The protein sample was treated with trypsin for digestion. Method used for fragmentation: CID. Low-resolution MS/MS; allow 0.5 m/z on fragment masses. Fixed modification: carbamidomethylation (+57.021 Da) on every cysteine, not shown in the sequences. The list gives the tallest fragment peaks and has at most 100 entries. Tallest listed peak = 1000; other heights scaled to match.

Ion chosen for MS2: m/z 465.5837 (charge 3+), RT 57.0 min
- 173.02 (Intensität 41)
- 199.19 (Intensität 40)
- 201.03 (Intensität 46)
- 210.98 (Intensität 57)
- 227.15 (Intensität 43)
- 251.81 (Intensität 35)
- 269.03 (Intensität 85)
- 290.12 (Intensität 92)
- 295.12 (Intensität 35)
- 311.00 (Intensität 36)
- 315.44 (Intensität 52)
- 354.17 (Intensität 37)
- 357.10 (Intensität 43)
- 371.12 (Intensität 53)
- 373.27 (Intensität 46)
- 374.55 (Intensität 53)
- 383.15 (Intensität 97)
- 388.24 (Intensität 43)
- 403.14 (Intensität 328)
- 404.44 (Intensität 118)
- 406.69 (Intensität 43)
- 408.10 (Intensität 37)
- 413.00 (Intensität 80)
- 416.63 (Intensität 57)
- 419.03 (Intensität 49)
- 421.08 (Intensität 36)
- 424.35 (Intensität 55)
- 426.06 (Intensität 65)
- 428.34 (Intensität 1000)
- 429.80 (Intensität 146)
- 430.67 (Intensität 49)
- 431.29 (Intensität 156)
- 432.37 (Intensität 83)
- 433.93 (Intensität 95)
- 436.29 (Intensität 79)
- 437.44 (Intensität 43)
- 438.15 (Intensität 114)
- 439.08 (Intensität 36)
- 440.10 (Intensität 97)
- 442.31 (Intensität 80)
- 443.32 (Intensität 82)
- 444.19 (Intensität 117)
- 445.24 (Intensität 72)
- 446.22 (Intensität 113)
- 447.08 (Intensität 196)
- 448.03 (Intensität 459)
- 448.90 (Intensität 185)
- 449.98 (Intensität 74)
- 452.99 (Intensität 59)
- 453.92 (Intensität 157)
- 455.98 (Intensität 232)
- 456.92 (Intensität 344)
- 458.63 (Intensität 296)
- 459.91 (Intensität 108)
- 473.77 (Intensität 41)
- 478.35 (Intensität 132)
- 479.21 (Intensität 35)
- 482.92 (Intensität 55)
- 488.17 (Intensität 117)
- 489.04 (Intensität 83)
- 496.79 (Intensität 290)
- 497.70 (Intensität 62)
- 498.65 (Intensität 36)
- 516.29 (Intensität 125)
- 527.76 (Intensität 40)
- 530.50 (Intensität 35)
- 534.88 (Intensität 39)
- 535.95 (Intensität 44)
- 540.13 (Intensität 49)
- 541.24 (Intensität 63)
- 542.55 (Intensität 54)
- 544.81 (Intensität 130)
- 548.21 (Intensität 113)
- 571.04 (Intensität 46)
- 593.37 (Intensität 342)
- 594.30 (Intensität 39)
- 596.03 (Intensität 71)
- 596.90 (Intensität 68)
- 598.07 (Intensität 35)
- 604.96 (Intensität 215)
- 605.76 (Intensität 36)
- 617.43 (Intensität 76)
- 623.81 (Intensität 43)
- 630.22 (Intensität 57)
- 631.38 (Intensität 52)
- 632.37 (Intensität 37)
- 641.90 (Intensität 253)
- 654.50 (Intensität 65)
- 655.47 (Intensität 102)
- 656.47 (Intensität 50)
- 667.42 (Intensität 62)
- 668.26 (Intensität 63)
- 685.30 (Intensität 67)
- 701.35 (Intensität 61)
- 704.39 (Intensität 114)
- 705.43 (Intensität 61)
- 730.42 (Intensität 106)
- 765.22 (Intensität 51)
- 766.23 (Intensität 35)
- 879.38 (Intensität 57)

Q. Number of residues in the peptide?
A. The peptide is 13 residues long.

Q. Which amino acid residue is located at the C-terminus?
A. Arginine, R.

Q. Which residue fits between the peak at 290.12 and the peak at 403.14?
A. The spacing of 113.02 matches leucine or isoleucine (L/I), whose residue mass is 113.08.

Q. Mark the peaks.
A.
290.12 y2+
403.14 y3+
516.29 y4+
701.35 y6+
548.21 y10++
604.96 y11++
383.15 b8++
879.38 b9+
440.10 b9++
496.79 b10++
431.29 b9-H2O++
459.91 precursor-H2O+++

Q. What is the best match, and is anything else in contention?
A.
  ADLVHSAANLLDR [confident, 99%]